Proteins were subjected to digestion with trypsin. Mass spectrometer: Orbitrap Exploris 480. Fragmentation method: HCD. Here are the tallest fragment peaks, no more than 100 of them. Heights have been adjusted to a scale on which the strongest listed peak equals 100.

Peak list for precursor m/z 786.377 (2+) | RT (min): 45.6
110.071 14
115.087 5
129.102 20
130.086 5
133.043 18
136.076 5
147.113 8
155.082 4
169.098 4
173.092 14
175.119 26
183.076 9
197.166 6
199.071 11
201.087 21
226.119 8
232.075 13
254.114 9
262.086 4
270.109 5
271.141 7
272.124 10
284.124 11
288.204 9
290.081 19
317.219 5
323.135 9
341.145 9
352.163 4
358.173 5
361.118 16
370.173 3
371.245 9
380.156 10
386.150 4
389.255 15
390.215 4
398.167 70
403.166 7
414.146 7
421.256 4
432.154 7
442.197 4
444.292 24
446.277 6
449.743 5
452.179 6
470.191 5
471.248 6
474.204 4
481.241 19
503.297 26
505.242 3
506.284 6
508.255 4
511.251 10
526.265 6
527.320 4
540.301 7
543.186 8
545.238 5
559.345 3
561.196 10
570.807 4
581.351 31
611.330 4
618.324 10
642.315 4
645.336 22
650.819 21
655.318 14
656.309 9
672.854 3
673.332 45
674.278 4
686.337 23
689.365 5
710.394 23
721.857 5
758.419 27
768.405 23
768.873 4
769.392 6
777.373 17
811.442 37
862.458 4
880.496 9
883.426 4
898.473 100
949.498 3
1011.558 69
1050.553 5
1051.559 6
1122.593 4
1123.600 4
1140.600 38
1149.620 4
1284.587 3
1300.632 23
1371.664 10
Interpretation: EAAC[Carbamidomethyl]ELSTEHGVIR
Estimated probability: 0.99
Modifications: carbamidomethylation on C4
Molecular formula: C64H106N20O24S
Monoisotopic mass: 1570.7410 Da
Cleavages seen: 12 of 13
Measured neutral mass: 1570.739 Da
Order not fixed by the main ion series: G11-V12
Peak assignments: 175.12: y1+, 288.20: y2+, 444.29: y4+, 581.35: y5+, 710.39: y6+, 811.44: y7+, 898.47: y8+, 449.74: y8++, 1011.56: y9+, 506.28: y9++, 1140.60: y10+, 570.81: y10++, 1300.63: y11+, 650.82: y11++, 1371.66: y12+, 686.34: y12++, 721.86: y13++, 201.09: b2+, 272.12: b3+, 432.15: b4+, 561.20: b5+, 674.28: b6+, 1122.59: y10-H2O+, 183.08: b2-H2O+, 254.11: b3-H2O+, 414.15: b4-H2O+, 543.19: b5-H2O+, 173.09: a2+, 777.37: parent-H2O++, 232.08: AC[Carbamidomethyl] internal, 262.09: C[Carbamidomethyl]E-CO internal, 290.08: C[Carbamidomethyl]E internal, 361.12: AC[Carbamidomethyl]E internal, 403.17: C[Carbamidomethyl]EL internal, 474.20: AC[Carbamidomethyl]EL internal, 110.07: imm H, 133.04: imm C(cam), 1123.60: y10-H2O+ M+1